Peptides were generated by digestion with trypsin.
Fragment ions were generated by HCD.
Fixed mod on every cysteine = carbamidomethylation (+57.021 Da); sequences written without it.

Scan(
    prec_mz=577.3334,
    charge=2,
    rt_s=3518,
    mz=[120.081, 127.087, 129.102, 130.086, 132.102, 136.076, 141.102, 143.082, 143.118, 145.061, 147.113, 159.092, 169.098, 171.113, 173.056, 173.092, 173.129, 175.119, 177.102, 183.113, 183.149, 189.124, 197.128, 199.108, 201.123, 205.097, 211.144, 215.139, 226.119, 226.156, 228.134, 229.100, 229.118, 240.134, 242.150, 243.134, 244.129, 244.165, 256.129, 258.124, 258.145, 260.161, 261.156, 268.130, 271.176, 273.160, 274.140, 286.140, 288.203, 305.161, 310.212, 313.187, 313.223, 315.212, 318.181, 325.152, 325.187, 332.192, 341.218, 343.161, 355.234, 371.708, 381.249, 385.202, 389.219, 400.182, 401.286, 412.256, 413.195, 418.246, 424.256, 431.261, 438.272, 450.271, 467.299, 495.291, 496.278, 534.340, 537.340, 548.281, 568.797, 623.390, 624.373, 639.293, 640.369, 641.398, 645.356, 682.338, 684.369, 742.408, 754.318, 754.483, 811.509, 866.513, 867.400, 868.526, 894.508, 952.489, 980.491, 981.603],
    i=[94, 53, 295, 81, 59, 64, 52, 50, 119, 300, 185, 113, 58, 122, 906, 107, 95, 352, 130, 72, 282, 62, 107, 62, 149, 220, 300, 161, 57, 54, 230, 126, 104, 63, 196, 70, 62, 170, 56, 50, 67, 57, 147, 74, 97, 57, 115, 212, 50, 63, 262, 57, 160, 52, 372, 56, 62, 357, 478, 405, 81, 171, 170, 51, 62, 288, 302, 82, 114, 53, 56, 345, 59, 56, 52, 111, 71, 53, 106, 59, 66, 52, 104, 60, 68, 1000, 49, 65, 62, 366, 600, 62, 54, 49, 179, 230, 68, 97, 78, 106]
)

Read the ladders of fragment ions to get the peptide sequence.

Taking the precursor at m/z 577.3334 with its charge of 2+, we get a neutral mass of 1152.652 Da.

We read the y series from the C-terminus, starting from water plus a proton (19.018):
y1 147.113: +128.095 = K
y2 261.156: +114.043 = N
y3 332.192: +71.036 = A
y4 431.261: +99.069 = V
y6 641.398: +210.137 = perhaps L/I + P (order unknown)
y7 754.483: +113.085 = L/I
y8 811.509: +57.026 = G
y9 868.526: +57.017 = G
y10 981.603: +113.077 = L/I
Spacing between the final y ion and MH+: 172.06 = perhaps D + G (order unknown)

b ladder from the N-terminus, baseline proton = 1.007:
b ion 173.056: +172.049 = perhaps D + G (order unknown)
b ion 286.140: +113.084 = L/I
b ion 343.161: +57.021 = G
b ion 400.182: +57.021 = G

Reading, N- to C-terminus: (172.049 Da)LGGL(210.137 Da)VANK (unresolved stretches are given as masses). Leu and Ile weigh the same, so both are written L.

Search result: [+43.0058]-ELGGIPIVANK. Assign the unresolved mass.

172.049: [+43.0058]-E, 172.048 by calculation
210.137: PI, 210.137 by calculation
Calculated mass 1152.650 Da; observed 1152.652 Da.

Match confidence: 99%
Explained peaks:
147.113	y1
261.156	y2
332.192	y3
431.261	y4
641.398	y6
754.483	y7
811.509	y8
868.526	y9
981.603	y10
173.056	b1
286.140	b2
343.161	b3
400.182	b4
129.102	y1-18
130.086	y1-17
244.129	y2-17
624.373	y6-17
268.130	b2-18
325.152	b3-18
145.061	a1
258.145	a2
228.134	internal-LGG
310.212	internal-PIV
325.187	internal-GGIP
341.218	internal-LGGI
381.249	internal-GIPI
495.291	internal-PIVAN